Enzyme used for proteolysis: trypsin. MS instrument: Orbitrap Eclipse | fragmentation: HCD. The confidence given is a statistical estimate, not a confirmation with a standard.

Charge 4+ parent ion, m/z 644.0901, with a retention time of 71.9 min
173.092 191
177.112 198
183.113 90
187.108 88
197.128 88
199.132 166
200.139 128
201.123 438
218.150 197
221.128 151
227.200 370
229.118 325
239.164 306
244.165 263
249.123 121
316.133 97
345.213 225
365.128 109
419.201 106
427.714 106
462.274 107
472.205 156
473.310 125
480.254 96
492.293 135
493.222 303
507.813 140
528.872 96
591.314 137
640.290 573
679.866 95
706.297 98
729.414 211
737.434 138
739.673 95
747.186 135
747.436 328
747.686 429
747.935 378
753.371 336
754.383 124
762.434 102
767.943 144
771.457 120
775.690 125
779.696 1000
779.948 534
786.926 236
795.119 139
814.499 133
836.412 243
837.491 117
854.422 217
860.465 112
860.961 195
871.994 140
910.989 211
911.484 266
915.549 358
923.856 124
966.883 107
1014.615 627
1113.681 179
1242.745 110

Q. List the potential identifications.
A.
1. KGFC(cam)FITFDSEQVVTDLLKTPK - 99%

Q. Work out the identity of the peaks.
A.
- 244.17: y(2)+
- 345.21: y(3)+
- 365.13: int(GFC(cam))
- 419.20: b(7)-NH3++
- 427.71: b(7)++
- 473.31: y(4)+
- 493.22: b(4)+
- 507.81: y(9)++
- 640.29: b(5)+
- 729.41: y(13)++
- 753.37: b(6)+
- 786.93: y(14)++
- 814.50: y(7)+
- 836.41: b(7)-H2O+
- 854.42: b(7)+
- 860.47: y(15)++
- 860.96: y(15)++ iso1
- 910.99: y(16)++
- 911.48: y(16)++ iso1
- 915.55: y(8)+
- 1014.62: y(9)+
- 1113.68: y(10)+

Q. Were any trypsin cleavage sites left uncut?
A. 2 skipped, after K1 and K19.